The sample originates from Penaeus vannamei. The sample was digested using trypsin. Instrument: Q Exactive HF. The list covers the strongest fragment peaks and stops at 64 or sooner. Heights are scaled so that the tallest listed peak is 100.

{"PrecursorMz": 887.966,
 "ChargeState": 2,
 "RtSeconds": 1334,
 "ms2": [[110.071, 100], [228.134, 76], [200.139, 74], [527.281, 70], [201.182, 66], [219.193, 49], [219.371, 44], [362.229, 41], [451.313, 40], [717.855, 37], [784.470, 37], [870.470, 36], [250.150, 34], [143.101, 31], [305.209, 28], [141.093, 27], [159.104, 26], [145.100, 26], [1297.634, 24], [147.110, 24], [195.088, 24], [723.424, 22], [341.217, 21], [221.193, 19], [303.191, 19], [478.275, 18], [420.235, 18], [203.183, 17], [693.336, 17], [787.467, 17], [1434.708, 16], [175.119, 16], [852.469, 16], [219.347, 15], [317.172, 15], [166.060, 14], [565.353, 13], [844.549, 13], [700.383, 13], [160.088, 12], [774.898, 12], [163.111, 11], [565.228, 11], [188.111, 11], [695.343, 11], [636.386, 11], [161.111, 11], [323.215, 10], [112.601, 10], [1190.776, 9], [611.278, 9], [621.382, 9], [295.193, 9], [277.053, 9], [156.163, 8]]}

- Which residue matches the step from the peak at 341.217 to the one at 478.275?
  The match is histidine (H): gap 137.058, residue mass 137.059.

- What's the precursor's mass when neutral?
  Mass (neutral) 1773.917 Da, computed as (m/z − 1.00728) × 2.

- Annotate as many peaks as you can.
    110.07 imm H
  200.14 a2
  228.13 b2
  305.21 cleaved tag
  341.22 b3
  451.31 y1
  478.28 b4
  565.35 y2
  636.39 y3
  717.86 y11(2+)
  723.42 y4
  852.47 y5
  1297.63 y10
  1434.71 y11

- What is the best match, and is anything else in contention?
  NIIHGSDSVESANK[+304.2054]
Match probability: 99%

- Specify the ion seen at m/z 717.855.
  m/z: 717.855 | Ion: y11(2+) | Description: the last 11 residues (HGSDSVESANK), charge 2+

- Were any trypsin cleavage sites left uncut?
  None were missed.

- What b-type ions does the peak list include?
  b2, b3 and b4.

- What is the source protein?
  Nucleoside diphosphate kinase (C7M84_007801, A0A423TB87), residues 135 to 148 (not unique: other genes encoding it, 1).